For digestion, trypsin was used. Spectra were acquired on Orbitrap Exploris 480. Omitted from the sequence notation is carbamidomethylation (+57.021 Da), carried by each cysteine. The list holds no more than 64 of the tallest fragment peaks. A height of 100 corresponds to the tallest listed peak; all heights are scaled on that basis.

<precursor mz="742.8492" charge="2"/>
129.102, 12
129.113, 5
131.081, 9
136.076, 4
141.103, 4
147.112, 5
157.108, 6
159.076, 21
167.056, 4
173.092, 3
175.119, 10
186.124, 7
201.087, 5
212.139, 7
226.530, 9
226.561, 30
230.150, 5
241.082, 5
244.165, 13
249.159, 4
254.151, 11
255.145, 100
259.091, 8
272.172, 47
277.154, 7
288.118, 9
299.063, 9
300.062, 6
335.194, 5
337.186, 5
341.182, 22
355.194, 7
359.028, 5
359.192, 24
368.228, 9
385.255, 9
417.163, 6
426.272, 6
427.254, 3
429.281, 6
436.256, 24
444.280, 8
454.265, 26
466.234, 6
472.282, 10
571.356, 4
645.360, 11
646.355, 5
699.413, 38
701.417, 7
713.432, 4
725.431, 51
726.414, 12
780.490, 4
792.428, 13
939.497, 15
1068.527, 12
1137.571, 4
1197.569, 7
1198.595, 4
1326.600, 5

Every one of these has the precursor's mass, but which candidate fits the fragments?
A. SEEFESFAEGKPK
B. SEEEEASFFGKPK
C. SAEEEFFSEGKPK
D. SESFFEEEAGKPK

Answer: C (SAEEEFFSEGKPK). Count the b and y ions that match: 3 for A, 3 for B, 12 for C and 3 for D.

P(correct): 99%
Peak labels: b2 159.076 | y8 939.497 | y2 244.165 | y7 792.428 | y1-H2O 129.102 | y9 1068.527 | y6 645.360 | b3 288.118 | a2 131.081 | y10 1197.569 | y4 429.281 | b4 417.163 | y1 147.112 | y11 1326.600